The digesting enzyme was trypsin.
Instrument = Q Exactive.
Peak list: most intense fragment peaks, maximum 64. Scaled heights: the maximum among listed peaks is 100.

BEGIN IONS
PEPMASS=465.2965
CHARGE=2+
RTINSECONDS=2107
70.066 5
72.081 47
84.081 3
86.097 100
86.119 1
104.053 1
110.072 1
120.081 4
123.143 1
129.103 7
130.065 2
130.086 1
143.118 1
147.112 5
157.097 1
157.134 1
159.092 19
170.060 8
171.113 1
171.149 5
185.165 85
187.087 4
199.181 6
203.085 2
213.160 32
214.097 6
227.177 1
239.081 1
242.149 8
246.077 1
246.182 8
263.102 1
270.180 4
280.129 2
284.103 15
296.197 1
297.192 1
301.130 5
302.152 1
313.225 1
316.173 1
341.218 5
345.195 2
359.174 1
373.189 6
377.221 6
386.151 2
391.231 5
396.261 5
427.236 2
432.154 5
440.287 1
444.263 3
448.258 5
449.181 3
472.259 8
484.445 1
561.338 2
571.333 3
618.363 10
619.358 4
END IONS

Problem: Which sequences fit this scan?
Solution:
* LVVGLAMVK, 0.99

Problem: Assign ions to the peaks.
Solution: 147.112 is y1, 246.182 is y2, 377.221 is y3, 448.258 is y4, 561.338 is y5, 618.363 is y6, 213.160 is b2, 129.103 is y1-H2O, 130.086 is y1-NH3, 185.165 is a2, 143.118 is internal GL-CO, 157.097 is internal VG, 171.113 is internal GL, 203.085 is internal AM, 242.149 is internal GLA, 270.180 is internal VGL, 302.152 is internal AMV, 341.218 is internal VGLA, 373.189 is internal GLAM, 72.081 is imm. V, 84.081 is imm. K-NH3, 86.097 is imm. L/I, 104.053 is imm. M